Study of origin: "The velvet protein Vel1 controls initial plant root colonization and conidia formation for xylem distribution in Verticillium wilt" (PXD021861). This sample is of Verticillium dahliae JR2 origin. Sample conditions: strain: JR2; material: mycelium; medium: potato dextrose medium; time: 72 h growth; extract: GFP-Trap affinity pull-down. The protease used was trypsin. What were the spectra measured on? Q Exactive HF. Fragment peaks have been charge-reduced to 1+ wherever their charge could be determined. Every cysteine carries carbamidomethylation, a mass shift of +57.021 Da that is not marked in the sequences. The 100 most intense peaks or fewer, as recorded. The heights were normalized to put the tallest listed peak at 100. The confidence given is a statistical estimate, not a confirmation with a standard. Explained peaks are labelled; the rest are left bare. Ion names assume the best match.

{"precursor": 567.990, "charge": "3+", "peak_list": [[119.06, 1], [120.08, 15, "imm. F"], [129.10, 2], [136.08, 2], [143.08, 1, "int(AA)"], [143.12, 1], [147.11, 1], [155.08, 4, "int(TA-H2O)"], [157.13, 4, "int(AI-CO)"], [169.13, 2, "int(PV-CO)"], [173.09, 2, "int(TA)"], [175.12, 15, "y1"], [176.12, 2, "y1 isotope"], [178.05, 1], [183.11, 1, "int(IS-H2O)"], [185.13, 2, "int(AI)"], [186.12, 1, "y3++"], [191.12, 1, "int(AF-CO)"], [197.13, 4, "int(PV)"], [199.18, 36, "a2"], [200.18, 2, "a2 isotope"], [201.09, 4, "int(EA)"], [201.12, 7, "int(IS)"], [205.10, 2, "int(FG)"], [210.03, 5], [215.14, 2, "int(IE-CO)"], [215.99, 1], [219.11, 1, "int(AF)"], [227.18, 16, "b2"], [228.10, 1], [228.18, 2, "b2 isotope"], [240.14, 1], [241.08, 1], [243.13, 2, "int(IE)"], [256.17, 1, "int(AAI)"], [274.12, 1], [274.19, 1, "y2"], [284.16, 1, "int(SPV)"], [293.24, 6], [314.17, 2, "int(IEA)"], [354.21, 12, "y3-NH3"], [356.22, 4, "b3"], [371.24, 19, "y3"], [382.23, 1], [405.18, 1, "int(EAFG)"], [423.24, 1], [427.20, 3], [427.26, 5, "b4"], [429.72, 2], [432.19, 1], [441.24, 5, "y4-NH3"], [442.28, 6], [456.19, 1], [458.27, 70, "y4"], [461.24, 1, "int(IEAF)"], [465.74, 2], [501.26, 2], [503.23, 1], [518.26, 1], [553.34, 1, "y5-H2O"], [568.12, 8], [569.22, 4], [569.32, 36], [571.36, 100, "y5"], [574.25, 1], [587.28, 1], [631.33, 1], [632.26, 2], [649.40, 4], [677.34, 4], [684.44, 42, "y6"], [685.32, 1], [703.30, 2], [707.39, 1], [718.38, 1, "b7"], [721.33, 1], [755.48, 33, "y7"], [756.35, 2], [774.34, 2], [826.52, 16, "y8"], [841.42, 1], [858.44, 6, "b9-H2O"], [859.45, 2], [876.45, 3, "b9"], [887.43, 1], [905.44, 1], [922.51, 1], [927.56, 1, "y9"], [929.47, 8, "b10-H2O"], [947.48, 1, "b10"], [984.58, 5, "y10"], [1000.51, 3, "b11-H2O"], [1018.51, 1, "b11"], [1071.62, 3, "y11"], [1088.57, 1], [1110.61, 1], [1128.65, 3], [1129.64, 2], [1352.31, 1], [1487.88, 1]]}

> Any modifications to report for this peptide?
Modifications to report: none.

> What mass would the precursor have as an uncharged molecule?
1700.948 Da, from (m/z − 1.00728) × 3.

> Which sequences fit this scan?
LIEAFGSGTAAIISPVR
Chance of being right: 0.99

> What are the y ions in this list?
y1, y2, y3, y4, y5, y6, y7, y8, y9, y10 and y11.

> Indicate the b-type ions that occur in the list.
b2, b3, b4, b7, b9, b10 and b11.